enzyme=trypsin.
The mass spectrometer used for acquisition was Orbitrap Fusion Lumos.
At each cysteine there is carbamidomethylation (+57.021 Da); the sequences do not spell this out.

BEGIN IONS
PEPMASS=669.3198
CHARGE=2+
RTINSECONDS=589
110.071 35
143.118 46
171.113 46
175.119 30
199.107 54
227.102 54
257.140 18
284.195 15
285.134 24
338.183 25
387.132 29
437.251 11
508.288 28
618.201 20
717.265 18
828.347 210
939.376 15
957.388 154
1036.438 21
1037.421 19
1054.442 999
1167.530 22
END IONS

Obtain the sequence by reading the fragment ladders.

The uncharged mass of the precursor at m/z 669.3198 (2+) is 1336.625 Da.

y ladder as read from the C-terminus, with water plus a proton (19.018) as the base:
y1 175.119: +156.101 = R
y2 338.183: +163.064 = Y
y3 437.251: +99.068 = V
y4 508.288: +71.037 = A
y6 828.347: +320.059 = maybe C(+57.02) + C(+57.02)
y7 957.388: +129.041 = E
y8 1054.442: +97.054 = P
y9 1167.530: +113.088 = L/I
What is left from the last y ion to MH+: 170.10 = maybe A + V, or G + L/I; order not shown

b ions in order from the N-terminus, measured from a proton (1.007):
b2 171.113: +170.106 = maybe A + V, or G + L/I; order not shown
b3 284.195: +113.082 = L/I

From these steps alone: [170.106]LPE[320.059]AVYR. Leu and Ile weigh the same, so both are written L.

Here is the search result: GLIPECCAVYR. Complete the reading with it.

170.106 Da is GL, whose residues add up to 170.106.
320.059 Da is C(cam)C(cam), whose residues add up to 320.061.
Total: 1336.627 Da calculated, 1336.625 Da from the precursor.

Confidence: very strong
Fragment annotation: a2 = 143.118; b2 = 171.113; y1 = 175.119; int(PE-CO) = 199.107; int(PE) = 227.102; b3 = 284.195; y2 = 338.183; int(PEC) = 387.132; y3 = 437.251; y4 = 508.288; int(PECCA) = 618.201; int(PECCAV) = 717.265; y6 = 828.347; y7-H2O = 939.376; y7 = 957.388; y8-H2O = 1036.438; y8-NH3 = 1037.421; y8 = 1054.442; y9 = 1167.530